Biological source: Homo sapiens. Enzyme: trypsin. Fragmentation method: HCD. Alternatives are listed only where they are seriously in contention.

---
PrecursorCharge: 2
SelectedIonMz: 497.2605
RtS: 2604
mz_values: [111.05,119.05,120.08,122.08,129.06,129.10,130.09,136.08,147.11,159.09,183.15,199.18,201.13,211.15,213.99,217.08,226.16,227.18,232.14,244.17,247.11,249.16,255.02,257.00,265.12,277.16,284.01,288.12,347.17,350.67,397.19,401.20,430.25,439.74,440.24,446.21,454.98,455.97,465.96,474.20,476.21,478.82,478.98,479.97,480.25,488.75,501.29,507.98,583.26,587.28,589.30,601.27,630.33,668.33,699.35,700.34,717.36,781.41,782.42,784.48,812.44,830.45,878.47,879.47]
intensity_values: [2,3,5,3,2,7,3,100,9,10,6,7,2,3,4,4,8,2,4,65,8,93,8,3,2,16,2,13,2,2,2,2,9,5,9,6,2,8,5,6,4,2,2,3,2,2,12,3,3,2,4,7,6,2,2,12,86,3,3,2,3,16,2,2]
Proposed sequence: YLSEAWPK
Match probability: 99%
Modifications: none
Molecular formula: C48H68N10O13
Monoisotopic mass: 992.4967 Da
Error: +9.8 ppm
Bond coverage: 7 of 7
Neutral mass: 992.506 Da
Residues the ladder does not order: none
Matched peaks: 129.10: y1-H2O | 130.09: y1-NH3 | 136.08: imm. Y | 147.11: y1 | 159.09: imm. W | 201.13: int(LS) | 217.08: int(SE) | 226.16: y2-H2O | 244.17: y2 | 249.16: a2 | 277.16: b2 | 288.12: int(SEA) | 350.67: y6-NH3++ | 401.20: int(LSEA) | 430.25: y3 | 474.20: int(SEAW) | 501.29: y4 | 630.33: y5 | 699.35: y6-H2O | 700.34: y6-NH3 | 717.36: y6 | 812.44: y7-H2O | 830.45: y7